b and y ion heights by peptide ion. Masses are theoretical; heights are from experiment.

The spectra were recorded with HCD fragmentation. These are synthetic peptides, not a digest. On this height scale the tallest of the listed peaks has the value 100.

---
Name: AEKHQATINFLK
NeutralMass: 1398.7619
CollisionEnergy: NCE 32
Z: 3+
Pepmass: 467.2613
mz: [147.113, 201.087, 204.136, 233.624, 260.197, 261.158, 297.653, 329.182, 333.172, 383.696, 407.265, 440.238, 466.241, 497.259, 521.308, 536.301, 570.793, 594.299, 600.348, 634.392, 664.870, 665.337, 735.440, 766.384, 806.477, 879.468, 934.536, 993.511, 1071.595, 1140.580]
RelativeIntensity: [100, 33, 5, 9, 51, 21, 29, 23, 17, 14, 35, 14, 25, 53, 81, 79, 15, 24, 33, 48, 20, 35, 66, 15, 52, 11, 28, 19, 8, 4]
label: ["y1", "b2", "y3++", "b4++", "y2", "y4++", "b5++", "b3", "b6++", "b7++", "y3", "b8++", "b4", "b9++", "y4", "y9++", "b10++", "b5", "y10++", "y5", "y11++", "b6", "y6", "b7", "y7", "b8", "y8", "b9", "y9", "b10"]

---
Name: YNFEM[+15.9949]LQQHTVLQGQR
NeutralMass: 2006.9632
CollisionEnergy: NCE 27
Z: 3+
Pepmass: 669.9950
mz: [175.119, 278.114, 360.199, 425.182, 469.762, 488.258, 533.791, 554.225, 597.821, 601.342, 654.363, 700.410, 701.260, 727.880, 792.402, 801.458, 814.344, 865.936, 922.957, 938.517, 1066.575, 1194.634]
RelativeIntensity: [4, 77, 10, 9, 6, 11, 5, 3, 10, 21, 24, 12, 2, 42, 49, 15, 2, 100, 24, 9, 5, 2]
label: ["y1", "b2", "y3", "b3", "y8++", "y4", "y9++", "b4", "y10++", "y5", "y11++", "y6", "b5", "y12++", "y13++", "y7", "b6", "y14++", "y15++", "y8", "y9", "y10"]

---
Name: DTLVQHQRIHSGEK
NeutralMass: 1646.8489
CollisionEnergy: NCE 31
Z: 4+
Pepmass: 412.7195
mz: [147.113, 217.082, 276.155, 330.166, 333.177, 364.528, 407.215, 413.730, 420.209, 429.234, 439.234, 440.237, 477.759, 477.932, 511.615, 546.289, 557.268, 610.318, 659.852, 670.352, 716.394, 954.512, 1091.570]
RelativeIntensity: [25, 23, 4, 2, 9, 14, 12, 8, 26, 3, 3, 62, 24, 45, 5, 100, 11, 72, 49, 4, 3, 6, 3]
label: ["y1", "b2", "y2", "b3", "y3", "y9+++", "y10+++", "y7++", "y4", "b4", "b11+++", "y11+++", "y8++", "y12+++", "y13+++", "y9++", "y5", "y10++", "y11++", "y6", "y12++", "y8", "y9"]

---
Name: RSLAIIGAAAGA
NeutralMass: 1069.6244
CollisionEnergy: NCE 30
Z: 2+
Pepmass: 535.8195
mz: [147.076, 218.114, 289.151, 356.229, 357.224, 360.188, 391.748, 417.209, 427.266, 428.262, 462.785, 491.296, 530.293, 541.346, 654.430, 711.451, 782.488, 853.525, 924.562, 981.584]
RelativeIntensity: [58, 37, 10, 19, 2, 2, 95, 5, 59, 2, 8, 3, 5, 17, 29, 27, 85, 100, 41, 4]
label: ["y2", "y3", "y4", "b7++", "b3", "y5", "b8++", "y6", "b9++", "b4", "b10++", "b11++", "y7", "b5", "b6", "b7", "b8", "b9", "b10", "b11"]

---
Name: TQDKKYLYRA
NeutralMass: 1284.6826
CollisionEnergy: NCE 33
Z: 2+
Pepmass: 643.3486
mz: [230.114, 246.156, 345.140, 409.219, 471.282, 473.235, 522.303, 528.795, 592.825, 598.825, 601.330, 685.367, 813.462, 941.557, 1040.541, 1056.584]
RelativeIntensity: [52, 5, 38, 10, 29, 5, 24, 29, 14, 14, 14, 100, 86, 43, 5, 81]
label: ["b2", "y2", "b3", "y3", "y7++", "b4", "y4", "y8++", "y9++", "b9++", "b5", "y5", "y6", "y7", "b8", "y8"]

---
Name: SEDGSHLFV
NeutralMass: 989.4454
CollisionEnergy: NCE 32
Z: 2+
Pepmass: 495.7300
mz: [118.086, 217.082, 265.155, 307.114, 332.109, 363.656, 515.298, 602.330, 613.221, 659.351, 726.305, 774.378, 873.374, 903.421]
RelativeIntensity: [27, 100, 23, 6, 13, 5, 12, 5, 32, 18, 29, 70, 12, 5]
label: ["y1", "b2", "y2", "b6++", "b3", "b7++", "y4", "y5", "b6", "y6", "b7", "y7", "b8", "y8"]

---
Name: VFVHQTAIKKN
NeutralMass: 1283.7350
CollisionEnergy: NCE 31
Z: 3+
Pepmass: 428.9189
mz: [131.081, 133.061, 247.144, 251.671, 261.156, 306.169, 389.251, 401.743, 470.272, 519.806, 573.372, 593.341, 611.330, 674.420, 783.415, 802.478, 939.537]
RelativeIntensity: [1, 7, 28, 2, 34, 1, 23, 4, 100, 66, 11, 84, 2, 22, 2, 23, 6]
label: ["y2++", "y1", "b2", "y4++", "y2", "b5++", "y3", "y7++", "y8++", "y9++", "y5", "y10++", "b5", "y6", "b7", "y7", "y8"]

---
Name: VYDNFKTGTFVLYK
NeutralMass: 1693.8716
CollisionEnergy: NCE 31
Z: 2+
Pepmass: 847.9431
mz: [147.113, 263.139, 310.176, 378.166, 423.260, 492.209, 522.329, 528.808, 587.282, 639.277, 659.364, 669.397, 716.877, 767.372, 770.445, 798.409, 827.466, 868.420, 925.441, 928.514, 1026.489, 1056.609, 1173.557, 1203.677, 1272.626, 1317.720, 1385.710, 1432.747]
RelativeIntensity: [55, 26, 100, 22, 54, 17, 13, 4, 6, 23, 31, 6, 40, 6, 4, 45, 36, 18, 5, 86, 7, 71, 21, 23, 25, 6, 16, 18]
label: ["y1", "b2", "y2", "b3", "y3", "b4", "y4", "y9++", "b10++", "b5", "y11++", "y5", "y12++", "b6", "y6", "y13++", "y7", "b7", "b8", "y8", "b9", "y9", "b10", "y10", "b11", "y11", "b12", "y12"]

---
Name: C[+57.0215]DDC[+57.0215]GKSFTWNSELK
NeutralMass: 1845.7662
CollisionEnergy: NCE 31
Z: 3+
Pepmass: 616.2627
mz: [147.113, 260.197, 276.065, 368.623, 388.701, 389.239, 391.092, 412.139, 439.224, 476.271, 485.673, 512.759, 536.197, 551.122, 590.314, 608.144, 620.322, 648.833, 686.258, 728.848, 736.239, 776.394, 786.362, 823.271, 843.875, 877.441, 970.339, 1024.510, 1071.387, 1111.542]
RelativeIntensity: [47, 68, 65, 2, 3, 9, 48, 9, 6, 43, 3, 2, 7, 10, 91, 13, 8, 20, 3, 44, 13, 100, 67, 14, 49, 77, 7, 22, 12, 43]
label: ["y1", "y2", "b2", "b6++", "y6++", "y3", "b3", "b7++", "y7++", "y4", "b8++", "y8++", "b9++", "b4", "y5", "b5", "y10++", "y11++", "b11++", "y12++", "b6", "y6", "y13++", "b7", "y14++", "y7", "b8", "y8", "b9", "y9"]

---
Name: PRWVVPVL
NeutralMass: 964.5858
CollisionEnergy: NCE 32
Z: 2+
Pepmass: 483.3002
mz: [132.102, 231.170, 254.161, 270.158, 319.692, 328.223, 368.219, 427.292, 440.240, 539.309, 638.377, 834.498]
RelativeIntensity: [21, 4, 5, 4, 10, 18, 49, 2, 2, 26, 100, 21]
label: ["y1", "y2", "b2", "b4++", "b5++", "y3", "b6++", "y4", "b3", "b4", "b5", "b7"]